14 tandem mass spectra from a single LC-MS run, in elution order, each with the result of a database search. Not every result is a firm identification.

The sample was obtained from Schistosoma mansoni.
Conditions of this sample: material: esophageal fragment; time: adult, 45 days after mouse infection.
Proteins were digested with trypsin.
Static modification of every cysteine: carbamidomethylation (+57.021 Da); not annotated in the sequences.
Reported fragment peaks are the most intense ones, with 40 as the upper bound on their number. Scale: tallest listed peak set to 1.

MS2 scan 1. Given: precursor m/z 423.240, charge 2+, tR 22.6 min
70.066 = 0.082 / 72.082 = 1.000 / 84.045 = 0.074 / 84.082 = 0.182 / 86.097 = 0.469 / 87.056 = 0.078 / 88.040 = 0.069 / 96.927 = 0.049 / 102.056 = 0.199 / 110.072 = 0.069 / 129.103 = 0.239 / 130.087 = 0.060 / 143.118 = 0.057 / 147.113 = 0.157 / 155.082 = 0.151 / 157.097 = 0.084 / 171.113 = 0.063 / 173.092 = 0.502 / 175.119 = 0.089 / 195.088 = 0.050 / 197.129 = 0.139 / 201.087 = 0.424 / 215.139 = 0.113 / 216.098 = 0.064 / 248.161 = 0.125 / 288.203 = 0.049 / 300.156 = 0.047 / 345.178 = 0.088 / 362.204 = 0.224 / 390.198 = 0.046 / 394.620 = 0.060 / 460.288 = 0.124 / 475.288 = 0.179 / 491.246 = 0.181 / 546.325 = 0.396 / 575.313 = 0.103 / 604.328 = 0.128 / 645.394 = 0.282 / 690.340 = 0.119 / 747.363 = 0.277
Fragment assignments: 72.082 is Imm-V; 84.045 is Imm-E-H2O; 84.082 is Imm-K-NH3; 86.097 is Imm-L/I; 87.056 is Imm-N; 102.056 is Imm-E; 129.103 is y1-H2O; 130.087 is y1-NH3; 143.118 is int VA-CO; 147.113 is y1; 171.113 is int VA; 173.092 is a2; 201.087 is b2; 216.098 is int NT; 248.161 is y2; 300.156 is b3; 345.178 is y3-NH3; 362.204 is y3; 475.288 is y4; 546.325 is y5; 645.394 is y6
Suggested sequence: AEVAINTK (confidence 99%)
Share of listed intensity explained: 71%
Backbone bonds with an ion: 6 of 7
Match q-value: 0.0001
Neutral mass: 844.465 Da
Likely also present: VGDDATLR, 2+, precursor 423.72. Ions: 157.097 is b2; 175.119 is y1; 288.203 is y2; 460.288 is y4; 575.313 is y5; 690.340 is y6; 747.363 is y7

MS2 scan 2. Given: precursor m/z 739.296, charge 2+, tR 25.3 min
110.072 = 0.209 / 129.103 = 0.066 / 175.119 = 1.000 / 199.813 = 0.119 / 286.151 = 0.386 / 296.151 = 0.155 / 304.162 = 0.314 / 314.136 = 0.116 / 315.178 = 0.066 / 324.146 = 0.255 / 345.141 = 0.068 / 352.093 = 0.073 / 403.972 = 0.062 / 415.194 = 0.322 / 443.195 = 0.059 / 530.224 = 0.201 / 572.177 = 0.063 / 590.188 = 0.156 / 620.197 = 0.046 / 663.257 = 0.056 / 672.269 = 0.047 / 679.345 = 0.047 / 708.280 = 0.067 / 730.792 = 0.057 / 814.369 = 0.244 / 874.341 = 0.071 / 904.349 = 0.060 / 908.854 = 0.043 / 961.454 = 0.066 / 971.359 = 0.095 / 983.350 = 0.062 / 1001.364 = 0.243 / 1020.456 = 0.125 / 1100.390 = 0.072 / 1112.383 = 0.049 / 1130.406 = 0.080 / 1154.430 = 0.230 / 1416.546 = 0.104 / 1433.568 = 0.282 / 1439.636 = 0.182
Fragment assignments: 110.072 is Imm-H; 129.103 is y1-H2O; 296.151 is a2; 324.146 is b2; 443.195 is b3-H2O; 530.224 is b4-H2O; 663.257 is b5; 730.792 is p-NH3(2+); 1154.430 is y9
Suggested sequence: HWHSDCFNCSK (confidence 60%)
Neutral mass: 1476.577 Da

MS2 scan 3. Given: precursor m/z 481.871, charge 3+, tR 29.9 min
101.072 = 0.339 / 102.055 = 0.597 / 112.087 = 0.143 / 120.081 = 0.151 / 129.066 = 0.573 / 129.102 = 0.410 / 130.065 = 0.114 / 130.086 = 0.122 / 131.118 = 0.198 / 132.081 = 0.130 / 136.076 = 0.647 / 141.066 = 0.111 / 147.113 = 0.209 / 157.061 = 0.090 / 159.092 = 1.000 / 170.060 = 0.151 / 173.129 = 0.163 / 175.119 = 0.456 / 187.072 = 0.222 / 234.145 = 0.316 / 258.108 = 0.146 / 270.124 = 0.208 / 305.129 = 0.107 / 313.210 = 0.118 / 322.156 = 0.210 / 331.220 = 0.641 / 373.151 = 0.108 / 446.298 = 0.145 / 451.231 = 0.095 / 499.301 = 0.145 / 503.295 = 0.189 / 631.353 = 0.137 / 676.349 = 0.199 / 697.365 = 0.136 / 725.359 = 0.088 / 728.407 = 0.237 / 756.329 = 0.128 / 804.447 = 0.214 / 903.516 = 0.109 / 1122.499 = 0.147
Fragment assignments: 101.072 is a2; 102.055 is Imm-E; 112.087 is Imm-R-NH3; 129.066 is b2; 136.076 is Imm-Y; 159.092 is Imm-W; 175.119 is y1; 258.108 is b3; 313.210 is y2-H2O; 331.220 is y2; 373.151 is int GEW; 1122.499 is y8-CH4SO
Suggested sequence: AGEWYEDM[Oxidation]DRR (confidence 90%)
Share of listed intensity explained: 51%
Backbone bonds with an ion: 4 of 10
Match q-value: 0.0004
Organism: Schistosoma mansoni
Neutral mass: 1442.591 Da

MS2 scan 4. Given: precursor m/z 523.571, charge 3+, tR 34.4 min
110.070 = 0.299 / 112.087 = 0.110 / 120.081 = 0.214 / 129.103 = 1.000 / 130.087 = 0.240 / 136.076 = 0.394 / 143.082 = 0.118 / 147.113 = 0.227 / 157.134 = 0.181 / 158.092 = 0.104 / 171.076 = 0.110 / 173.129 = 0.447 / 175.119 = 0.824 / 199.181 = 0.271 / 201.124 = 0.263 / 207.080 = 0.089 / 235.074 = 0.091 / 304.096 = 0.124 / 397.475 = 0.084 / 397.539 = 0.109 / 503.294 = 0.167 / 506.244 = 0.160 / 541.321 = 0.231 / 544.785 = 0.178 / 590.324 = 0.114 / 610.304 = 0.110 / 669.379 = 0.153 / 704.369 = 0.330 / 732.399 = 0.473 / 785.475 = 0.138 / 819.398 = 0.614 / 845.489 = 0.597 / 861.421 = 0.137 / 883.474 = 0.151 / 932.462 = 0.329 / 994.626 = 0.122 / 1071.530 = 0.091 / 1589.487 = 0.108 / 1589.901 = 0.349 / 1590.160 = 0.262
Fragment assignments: 112.087 is Imm-R-NH3; 158.092 is y1-NH3; 171.076 is b2-CH4SO; 175.119 is y1; 207.080 is a2; 235.074 is b2; 304.096 is int DMG; 541.321 is y4-NH3; 544.785 is y9(2+); 610.304 is y10(2+); 669.379 is y5-NH3; 785.475 is y6; 883.474 is y7-NH3; 1071.530 is y9-NH3
Suggested sequence: M[Oxidation]SDMGMDVQINRR (confidence 90%)
Share of listed intensity explained: 25%
Backbone bonds with an ion: 5 of 12
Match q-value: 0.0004
Neutral mass: 1567.691 Da

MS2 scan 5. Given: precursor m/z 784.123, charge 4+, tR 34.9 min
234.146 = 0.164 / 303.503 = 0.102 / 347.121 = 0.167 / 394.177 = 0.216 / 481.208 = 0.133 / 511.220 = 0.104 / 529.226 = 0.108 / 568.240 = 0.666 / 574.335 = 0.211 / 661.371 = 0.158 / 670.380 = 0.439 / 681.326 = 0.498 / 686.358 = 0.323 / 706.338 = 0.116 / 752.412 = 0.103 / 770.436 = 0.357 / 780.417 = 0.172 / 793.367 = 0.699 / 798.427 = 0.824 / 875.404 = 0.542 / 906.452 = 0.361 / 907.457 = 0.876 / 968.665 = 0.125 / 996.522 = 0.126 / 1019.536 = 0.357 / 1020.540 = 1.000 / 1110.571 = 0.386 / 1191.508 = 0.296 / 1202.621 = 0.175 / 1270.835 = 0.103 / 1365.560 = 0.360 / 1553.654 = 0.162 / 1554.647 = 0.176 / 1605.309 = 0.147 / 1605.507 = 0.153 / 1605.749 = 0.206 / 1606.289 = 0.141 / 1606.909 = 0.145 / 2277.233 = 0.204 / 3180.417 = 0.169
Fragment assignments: 234.146 is y2; 394.177 is y3; 481.208 is y4; 568.240 is y5; 574.335 is b5; 661.371 is b6; 681.326 is y6; 770.436 is a7; 780.417 is b7-H2O; 798.427 is b7; 875.404 is y8; 996.522 is b9; 1110.571 is b10; 1191.508 is y11; 1365.560 is y13; 1553.654 is y15; 1554.647 is y15 M+1
Suggested sequence: [Gln->pyro-Glu]-QLVIHSHPTNQQTLSTSSSNDGHLSSCSK (confidence 99%)
Share of listed intensity explained: 46%
Backbone bonds with an ion: 14 of 28
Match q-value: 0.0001
Organism: Schistosoma mansoni
Neutral mass: 3132.463 Da

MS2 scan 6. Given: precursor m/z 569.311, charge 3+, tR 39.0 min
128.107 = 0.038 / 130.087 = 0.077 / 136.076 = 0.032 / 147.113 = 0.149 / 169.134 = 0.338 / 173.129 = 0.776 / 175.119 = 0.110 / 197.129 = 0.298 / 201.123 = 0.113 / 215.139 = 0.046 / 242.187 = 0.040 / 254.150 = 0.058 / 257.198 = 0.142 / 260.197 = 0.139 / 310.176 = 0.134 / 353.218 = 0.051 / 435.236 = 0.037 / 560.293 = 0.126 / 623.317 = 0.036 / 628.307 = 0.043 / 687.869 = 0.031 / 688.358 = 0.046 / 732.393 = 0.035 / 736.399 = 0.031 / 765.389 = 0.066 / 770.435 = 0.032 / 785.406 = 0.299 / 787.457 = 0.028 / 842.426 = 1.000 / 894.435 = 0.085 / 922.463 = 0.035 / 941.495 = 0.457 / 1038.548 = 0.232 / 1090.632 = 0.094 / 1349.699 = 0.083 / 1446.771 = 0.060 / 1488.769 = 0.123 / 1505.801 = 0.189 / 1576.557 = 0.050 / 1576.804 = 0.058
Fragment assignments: 136.076 is Imm-Y; 173.129 is a2; 175.119 is y1; 201.123 is b2; 435.236 is y3; 687.869 is y11-NH3(2+); 770.435 is y6-NH3; 787.457 is y6; 1090.632 is y8; 1488.769 is y12-NH3; 1505.801 is y12
Suggested sequence: SINSVDFRPVRPYR (confidence 90%)
Share of listed intensity explained: 27%
Backbone bonds with an ion: 5 of 13
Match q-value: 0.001
Organism: Schistosoma mansoni
Neutral mass: 1704.911 Da

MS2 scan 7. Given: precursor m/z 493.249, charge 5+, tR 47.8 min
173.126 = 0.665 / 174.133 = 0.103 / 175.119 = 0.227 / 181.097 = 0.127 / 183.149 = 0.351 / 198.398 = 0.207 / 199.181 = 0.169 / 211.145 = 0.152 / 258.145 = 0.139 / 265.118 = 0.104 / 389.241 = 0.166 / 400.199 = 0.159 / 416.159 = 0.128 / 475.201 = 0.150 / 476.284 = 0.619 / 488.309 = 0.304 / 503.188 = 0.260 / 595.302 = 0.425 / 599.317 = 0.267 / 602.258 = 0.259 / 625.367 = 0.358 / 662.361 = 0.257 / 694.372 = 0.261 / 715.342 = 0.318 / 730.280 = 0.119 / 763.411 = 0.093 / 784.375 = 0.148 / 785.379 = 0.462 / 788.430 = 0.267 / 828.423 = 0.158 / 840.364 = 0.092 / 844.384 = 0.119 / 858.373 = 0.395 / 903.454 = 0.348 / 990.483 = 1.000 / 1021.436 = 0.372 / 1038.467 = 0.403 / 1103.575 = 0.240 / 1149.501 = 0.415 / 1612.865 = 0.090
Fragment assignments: 258.145 is y2-H2O; 389.241 is y3; 400.199 is int YHV; 416.159 is int DYH; 488.309 is y4; 503.188 is int SDYH; 625.367 is y5; 788.430 is y6; 840.364 is b7-H2O; 858.373 is b7; 903.454 is y7; 990.483 is y8; 1021.436 is b8; 1103.575 is y9; 1149.501 is b9
Suggested sequence: YKQDHDAYQPLLSDYHVLEK (confidence 90%)
Share of listed intensity explained: 43%
Backbone bonds with an ion: 10 of 19
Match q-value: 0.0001
Organism: Schistosoma mansoni
Neutral mass: 2461.209 Da

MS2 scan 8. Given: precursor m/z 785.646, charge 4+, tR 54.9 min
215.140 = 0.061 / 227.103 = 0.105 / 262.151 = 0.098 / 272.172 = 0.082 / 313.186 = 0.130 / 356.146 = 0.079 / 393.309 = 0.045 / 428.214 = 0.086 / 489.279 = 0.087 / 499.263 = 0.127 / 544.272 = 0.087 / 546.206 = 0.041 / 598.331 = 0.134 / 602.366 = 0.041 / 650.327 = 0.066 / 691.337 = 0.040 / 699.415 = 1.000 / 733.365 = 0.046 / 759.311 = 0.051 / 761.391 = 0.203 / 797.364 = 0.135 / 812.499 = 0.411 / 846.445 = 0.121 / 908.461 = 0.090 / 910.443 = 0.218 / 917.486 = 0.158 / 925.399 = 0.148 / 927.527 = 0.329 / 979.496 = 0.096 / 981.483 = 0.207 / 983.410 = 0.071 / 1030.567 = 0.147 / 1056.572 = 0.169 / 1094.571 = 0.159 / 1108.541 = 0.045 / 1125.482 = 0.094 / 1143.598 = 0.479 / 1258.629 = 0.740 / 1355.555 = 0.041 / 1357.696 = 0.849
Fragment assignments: 499.263 is y5; 598.331 is y6; 761.391 is y7; 846.445 is b16(2+); 908.461 is y8; 979.496 is y9; 1108.541 is y10
Suggested sequence: VPNPDAACLSLNKPITNPEEAFYVSAGHK (confidence 90%)
Share of listed intensity explained: 11%
Backbone bonds with an ion: 7 of 28
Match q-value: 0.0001
Organism: Schistosoma mansoni
Neutral mass: 3138.555 Da

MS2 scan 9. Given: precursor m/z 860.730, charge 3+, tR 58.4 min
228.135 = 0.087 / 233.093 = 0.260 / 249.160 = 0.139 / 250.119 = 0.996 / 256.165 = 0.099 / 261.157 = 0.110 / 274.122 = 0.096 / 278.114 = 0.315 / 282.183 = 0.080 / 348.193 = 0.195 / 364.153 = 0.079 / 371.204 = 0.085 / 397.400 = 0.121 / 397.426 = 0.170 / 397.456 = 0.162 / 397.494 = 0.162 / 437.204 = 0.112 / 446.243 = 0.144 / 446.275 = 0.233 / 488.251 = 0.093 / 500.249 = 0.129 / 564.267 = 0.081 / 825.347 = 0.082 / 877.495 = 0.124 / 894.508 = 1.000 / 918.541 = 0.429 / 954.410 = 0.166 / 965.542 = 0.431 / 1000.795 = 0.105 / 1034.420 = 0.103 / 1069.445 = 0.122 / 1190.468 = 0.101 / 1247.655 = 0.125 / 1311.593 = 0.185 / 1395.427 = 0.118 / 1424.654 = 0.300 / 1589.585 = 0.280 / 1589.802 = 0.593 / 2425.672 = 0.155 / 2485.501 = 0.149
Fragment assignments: 250.119 is a2; 261.157 is y2; 278.114 is b2; 364.153 is int TDF; 446.275 is y4; 954.410 is y8; 1069.445 is y9; 1311.593 is y11; 1424.654 is y12
Suggested sequence: NYSTDFITDVLNKDDYDDGKNK (confidence 90%)
Share of listed intensity explained: 29%
Backbone bonds with an ion: 7 of 21
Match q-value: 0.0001
Organism: Schistosoma mansoni
Neutral mass: 2579.168 Da

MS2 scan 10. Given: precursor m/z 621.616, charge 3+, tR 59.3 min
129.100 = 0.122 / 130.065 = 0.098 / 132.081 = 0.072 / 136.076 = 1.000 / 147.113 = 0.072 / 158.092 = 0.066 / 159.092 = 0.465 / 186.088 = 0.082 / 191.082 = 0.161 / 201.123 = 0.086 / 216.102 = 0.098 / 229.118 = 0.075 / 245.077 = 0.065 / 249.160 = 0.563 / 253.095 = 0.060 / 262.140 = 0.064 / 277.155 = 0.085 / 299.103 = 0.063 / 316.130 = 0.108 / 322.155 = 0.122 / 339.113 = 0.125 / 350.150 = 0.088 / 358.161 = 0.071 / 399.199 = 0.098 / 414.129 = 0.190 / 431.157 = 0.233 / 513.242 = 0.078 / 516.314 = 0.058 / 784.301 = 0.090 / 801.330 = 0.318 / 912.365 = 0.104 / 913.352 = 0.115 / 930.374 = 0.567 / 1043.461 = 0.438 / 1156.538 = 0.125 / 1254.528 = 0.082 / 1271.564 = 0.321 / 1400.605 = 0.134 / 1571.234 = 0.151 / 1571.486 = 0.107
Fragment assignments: 136.076 is Imm-Y; 147.113 is y1; 159.092 is Imm-W; 201.123 is int DL-CO; 229.118 is int DL; 245.077 is int ED; 249.160 is a2; 253.095 is int HD; 262.140 is y2; 277.155 is b2; 316.130 is int WE; 322.155 is int YW-CO; 350.150 is int YW; 358.161 is int EDL; 399.199 is y3; 431.157 is int WED; 513.242 is y4; 784.301 is y6-NH3; 801.330 is y6; 912.365 is y7-H2O; 913.352 is y7-NH3; 930.374 is y7; 1043.461 is y8; 1156.538 is y9; 1271.564 is y10; 1400.605 is y11
Suggested sequence: IYWEDLLECQNHDK (confidence 99%)
Share of listed intensity explained: 79%
Backbone bonds with an ion: 11 of 13
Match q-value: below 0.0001
Organism: Schistosoma mansoni
Neutral mass: 1861.826 Da

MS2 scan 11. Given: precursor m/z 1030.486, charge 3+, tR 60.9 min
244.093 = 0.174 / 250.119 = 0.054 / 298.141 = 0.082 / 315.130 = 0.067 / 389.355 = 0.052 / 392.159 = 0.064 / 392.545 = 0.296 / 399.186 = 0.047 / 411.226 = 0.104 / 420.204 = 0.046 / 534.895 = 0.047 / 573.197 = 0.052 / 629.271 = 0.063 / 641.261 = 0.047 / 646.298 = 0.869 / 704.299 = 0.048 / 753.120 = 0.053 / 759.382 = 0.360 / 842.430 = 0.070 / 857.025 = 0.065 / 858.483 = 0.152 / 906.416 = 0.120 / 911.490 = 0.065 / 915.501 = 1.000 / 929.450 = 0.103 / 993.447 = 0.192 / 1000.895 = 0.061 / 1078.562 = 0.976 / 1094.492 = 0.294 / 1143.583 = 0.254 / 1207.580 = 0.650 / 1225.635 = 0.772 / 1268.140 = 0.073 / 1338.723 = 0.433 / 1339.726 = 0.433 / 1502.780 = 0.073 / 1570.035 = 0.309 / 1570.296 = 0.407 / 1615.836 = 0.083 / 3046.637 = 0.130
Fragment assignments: 298.141 is int PAE; 315.130 is int EAN; 399.186 is int TPAE; 411.226 is int PAEL; 420.204 is y3; 629.271 is y5-NH3; 646.298 is y5; 759.382 is y6; 906.416 is y7; 911.490 is b9; 929.450 is y8-CH4SO; 993.447 is y8; 1078.562 is b11-H2O; 1094.492 is y9; 1143.583 is y10-CH4SO; 1207.580 is y10
Suggested sequence: KTPAELAAEANEADDENILTSM[Oxidation]LPENMR (confidence 90%)
Share of listed intensity explained: 46%
Backbone bonds with an ion: 8 of 27
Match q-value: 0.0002
Organism: Schistosoma mansoni
Neutral mass: 3088.436 Da

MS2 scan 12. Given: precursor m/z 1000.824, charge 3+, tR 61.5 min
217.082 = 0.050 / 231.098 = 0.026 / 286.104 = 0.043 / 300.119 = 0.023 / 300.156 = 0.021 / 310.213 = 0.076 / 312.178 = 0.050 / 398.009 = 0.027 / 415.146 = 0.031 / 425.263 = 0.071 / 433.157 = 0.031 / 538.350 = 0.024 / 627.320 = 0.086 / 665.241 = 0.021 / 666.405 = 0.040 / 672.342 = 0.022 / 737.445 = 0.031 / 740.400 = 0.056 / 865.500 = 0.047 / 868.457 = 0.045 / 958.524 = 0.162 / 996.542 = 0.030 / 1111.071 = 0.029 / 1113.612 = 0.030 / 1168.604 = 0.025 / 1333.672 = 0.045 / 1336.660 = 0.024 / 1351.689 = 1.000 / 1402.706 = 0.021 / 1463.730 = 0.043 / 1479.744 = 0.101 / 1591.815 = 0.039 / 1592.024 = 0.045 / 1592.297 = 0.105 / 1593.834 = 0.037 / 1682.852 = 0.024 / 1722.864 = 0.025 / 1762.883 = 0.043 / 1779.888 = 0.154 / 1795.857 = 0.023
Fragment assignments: 217.082 is int DT; 231.098 is int TE; 300.156 is int GEL; 310.213 is int PVL; 312.178 is y2; 425.263 is y3; 433.157 is int SDTE; 538.350 is y4; 627.320 is int PVLMGE; 666.405 is y5; 737.445 is y6; 865.500 is y7; 996.542 is y8; 1333.672 is y12-H2O; 1351.689 is y12; 1479.744 is y13
Suggested sequence: VSDTESYPVLMGELQPSGNMQAQIIHR (confidence 90%)
Share of listed intensity explained: 61%
Backbone bonds with an ion: 9 of 26
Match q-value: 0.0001
Organism: Schistosoma mansoni
Neutral mass: 2999.450 Da

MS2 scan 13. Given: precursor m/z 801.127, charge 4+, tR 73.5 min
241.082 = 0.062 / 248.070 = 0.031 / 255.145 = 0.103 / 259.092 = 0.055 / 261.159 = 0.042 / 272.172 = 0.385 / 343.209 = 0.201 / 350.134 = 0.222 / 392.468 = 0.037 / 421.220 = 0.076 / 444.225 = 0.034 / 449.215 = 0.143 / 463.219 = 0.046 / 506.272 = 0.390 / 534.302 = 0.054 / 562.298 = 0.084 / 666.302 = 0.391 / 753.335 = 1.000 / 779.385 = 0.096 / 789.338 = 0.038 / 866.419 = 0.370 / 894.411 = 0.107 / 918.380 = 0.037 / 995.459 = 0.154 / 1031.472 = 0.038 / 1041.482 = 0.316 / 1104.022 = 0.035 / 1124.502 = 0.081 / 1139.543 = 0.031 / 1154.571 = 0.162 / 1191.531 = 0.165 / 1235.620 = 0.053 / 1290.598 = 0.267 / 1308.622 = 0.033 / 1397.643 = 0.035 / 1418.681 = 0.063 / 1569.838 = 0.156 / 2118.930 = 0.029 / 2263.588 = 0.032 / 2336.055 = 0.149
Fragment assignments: 241.082 is int EE-H2O; 248.070 is int SC; 255.145 is y2-NH3; 259.092 is int EE; 261.159 is int FL; 272.172 is y2; 343.209 is y3; 350.134 is b3; 444.225 is int PAFGA; 463.219 is b4; 506.272 is y4; 666.302 is y5; 753.335 is y6; 866.419 is y7; 995.459 is y8; 1104.022 is b20(2+); 1124.502 is y9; 1191.531 is b10; 1290.598 is b11; 2336.055 is b21
Suggested sequence: SDFLYALEHDVKPAFGASEEELSCYAPR (confidence 90%)
Share of listed intensity explained: 72%
Backbone bonds with an ion: 12 of 27
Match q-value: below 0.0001
Organism: Schistosoma mansoni
Neutral mass: 3200.479 Da

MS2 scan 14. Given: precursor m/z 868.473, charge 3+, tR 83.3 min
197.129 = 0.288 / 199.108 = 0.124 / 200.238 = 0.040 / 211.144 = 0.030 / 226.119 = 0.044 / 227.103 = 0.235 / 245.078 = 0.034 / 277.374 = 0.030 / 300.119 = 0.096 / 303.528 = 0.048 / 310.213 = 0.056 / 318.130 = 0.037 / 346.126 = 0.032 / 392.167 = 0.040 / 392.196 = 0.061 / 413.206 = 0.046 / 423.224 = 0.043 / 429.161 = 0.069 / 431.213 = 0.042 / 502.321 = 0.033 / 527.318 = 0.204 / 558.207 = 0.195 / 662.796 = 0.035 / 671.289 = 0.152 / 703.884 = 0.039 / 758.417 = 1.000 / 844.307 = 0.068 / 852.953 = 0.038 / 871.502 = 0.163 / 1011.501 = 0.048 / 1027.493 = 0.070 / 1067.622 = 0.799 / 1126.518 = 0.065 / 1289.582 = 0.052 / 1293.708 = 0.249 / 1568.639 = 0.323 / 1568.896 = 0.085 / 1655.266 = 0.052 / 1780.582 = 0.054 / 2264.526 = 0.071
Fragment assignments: 197.129 is int PV; 199.108 is int PE-CO; 211.144 is int LP; 226.119 is int PQ; 227.103 is int PE; 245.078 is int DE; 300.119 is int TTD-H2O; 310.213 is int PVL; 318.130 is int TTD; 346.126 is int TDE; 423.224 is int PEPV; 429.161 is b4; 558.207 is b5; 671.289 is b6; 758.417 is y7; 871.502 is y8; 1027.493 is b9; 1067.622 is y10; 1293.708 is y12
Suggested sequence: [Gln->pyro-Glu]-QTTDELLKDLGLPEPVLPQASSIR (confidence 90%)
Share of listed intensity explained: 72%
Backbone bonds with an ion: 8 of 23
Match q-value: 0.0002
Neutral mass: 2602.397 Da